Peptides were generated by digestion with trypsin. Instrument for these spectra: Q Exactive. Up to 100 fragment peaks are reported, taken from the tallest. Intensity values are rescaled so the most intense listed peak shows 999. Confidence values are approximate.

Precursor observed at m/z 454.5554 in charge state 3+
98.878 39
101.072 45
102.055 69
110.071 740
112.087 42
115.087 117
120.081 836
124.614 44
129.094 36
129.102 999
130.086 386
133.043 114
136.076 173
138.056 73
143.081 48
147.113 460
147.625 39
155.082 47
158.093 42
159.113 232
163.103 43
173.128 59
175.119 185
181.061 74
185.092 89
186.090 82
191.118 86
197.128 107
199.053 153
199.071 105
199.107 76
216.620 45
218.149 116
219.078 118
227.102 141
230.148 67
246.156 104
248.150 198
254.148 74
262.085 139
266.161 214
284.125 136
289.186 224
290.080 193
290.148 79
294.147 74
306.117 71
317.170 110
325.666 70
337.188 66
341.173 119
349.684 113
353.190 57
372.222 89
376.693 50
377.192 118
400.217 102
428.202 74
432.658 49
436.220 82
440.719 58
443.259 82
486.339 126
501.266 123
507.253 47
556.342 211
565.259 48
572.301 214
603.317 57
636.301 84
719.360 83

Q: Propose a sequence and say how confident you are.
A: HKSPEFAM(ox)EAAK 0.99

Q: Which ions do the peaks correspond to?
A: y1-H2O (129.102), imm(F) (120.081), imm(H) (110.071), y1 (147.113), y1-NH3 (130.086), y3 (289.186), b2 (266.161), y6-CH4SO (572.301), b2-H2O (248.150), y5-CH4SO (501.266), y2 (218.149), y4-H2O (400.217), y6 (636.301), b5++ (290.148), imm(E) (102.055), b3 (353.190), y5 (565.259), b4-H2O++ (216.620)